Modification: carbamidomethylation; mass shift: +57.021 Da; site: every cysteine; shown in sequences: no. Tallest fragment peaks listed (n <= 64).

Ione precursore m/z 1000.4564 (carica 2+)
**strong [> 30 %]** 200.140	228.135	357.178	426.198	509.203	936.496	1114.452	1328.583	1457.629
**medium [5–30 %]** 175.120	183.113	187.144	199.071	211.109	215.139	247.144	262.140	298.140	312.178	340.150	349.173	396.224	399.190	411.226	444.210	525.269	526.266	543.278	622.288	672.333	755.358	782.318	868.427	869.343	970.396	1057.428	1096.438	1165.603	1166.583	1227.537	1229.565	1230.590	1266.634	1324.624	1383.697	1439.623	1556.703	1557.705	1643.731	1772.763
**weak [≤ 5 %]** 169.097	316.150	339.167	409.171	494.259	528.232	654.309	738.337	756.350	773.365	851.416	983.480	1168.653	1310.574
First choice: NLESVETLGSTSCICSDK (confidence 99%)
PTMs: only the fixed ones | Molecular formula: C79H134N22O34S2 | Order not shown by the fragments: N1-L2, D17-K18
Fragment assignments: [(187.144, "int TL-CO"), (200.140, "a2"), (211.109, "b2-NH3"), (215.139, "int TL"), (228.135, "b2"), (262.140, "y2"), (298.140, "int ESV-H2O"), (316.150, "int ESV"), (339.167, "b3-H2O"), (340.150, "b3-NH3"), (349.173, "y3"), (357.178, "b3"), (426.198, "b4-H2O"), (444.210, "b4"), (509.203, "y4"), (525.269, "b5-H2O"), (543.278, "b5"), (622.288, "y5"), (654.309, "b6-H2O"), (755.358, "b7-H2O"), (773.365, "b7"), (782.318, "y6"), (869.343, "y7"), (970.396, "y8"), (1057.428, "y9"), (1096.438, "y10-H2O"), (1114.452, "y10"), (1227.537, "y11"), (1310.574, "y12-H2O"), (1328.583, "y12"), (1439.623, "y13-H2O"), (1457.629, "y13"), (1556.703, "y14"), (1557.705, "y14 iso1"), (1643.731, "y15"), (1772.763, "y16")]

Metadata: Proteins were digested with trypsin. Recorded on Q Exactive.